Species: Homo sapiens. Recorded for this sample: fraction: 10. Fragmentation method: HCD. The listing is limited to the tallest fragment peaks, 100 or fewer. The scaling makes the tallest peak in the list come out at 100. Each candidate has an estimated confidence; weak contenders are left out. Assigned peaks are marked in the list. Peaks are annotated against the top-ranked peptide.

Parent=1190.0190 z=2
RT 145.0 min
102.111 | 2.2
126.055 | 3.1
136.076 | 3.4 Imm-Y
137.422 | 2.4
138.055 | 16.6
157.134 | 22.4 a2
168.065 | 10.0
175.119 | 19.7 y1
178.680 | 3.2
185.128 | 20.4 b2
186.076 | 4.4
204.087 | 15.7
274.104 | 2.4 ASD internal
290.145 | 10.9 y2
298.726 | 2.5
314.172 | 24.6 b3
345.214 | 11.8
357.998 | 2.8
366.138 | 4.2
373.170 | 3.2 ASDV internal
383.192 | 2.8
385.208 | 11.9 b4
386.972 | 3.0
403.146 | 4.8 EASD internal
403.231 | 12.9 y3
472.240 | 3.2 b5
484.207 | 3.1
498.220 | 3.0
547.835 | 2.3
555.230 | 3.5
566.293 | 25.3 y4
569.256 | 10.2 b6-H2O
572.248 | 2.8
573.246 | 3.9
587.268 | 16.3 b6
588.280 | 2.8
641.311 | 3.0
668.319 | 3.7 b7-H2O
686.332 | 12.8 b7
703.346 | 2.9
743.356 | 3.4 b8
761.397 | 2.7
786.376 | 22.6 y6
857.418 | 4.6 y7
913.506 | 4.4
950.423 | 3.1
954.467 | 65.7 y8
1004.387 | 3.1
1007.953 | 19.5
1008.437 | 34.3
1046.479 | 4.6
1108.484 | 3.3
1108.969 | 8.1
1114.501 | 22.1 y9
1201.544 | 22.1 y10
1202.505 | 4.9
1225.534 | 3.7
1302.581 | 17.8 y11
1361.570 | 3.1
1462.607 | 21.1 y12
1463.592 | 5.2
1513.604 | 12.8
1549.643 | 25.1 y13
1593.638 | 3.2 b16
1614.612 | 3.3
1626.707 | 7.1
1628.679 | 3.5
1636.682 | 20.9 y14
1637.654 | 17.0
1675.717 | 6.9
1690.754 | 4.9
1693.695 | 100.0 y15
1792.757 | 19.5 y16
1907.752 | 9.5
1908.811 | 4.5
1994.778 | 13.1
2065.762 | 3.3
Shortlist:
- ALEASDVGSSC(+57.02)TSC(+57.02)PAGYYIDR	confident, 99%
Mods: carbamidomethylation on C11 and carbamidomethylation on C14
Molecular formula: C98H151N27O38S2
Monoisotopic mass: 2378.0155 Da
Precursor error: +3.3 ppm
Bond coverage: 19 of 21
Protein: Endosome/lysosome-associated apoptosis and autophagy regulator 1 (ELAPOR1, Q6UXG2)
Location: 592-613
Taxon: Homo sapiens
Precursor neutral mass: 2378.023 Da
Residues whose order the peaks leave open: A1-L2, G17-Y18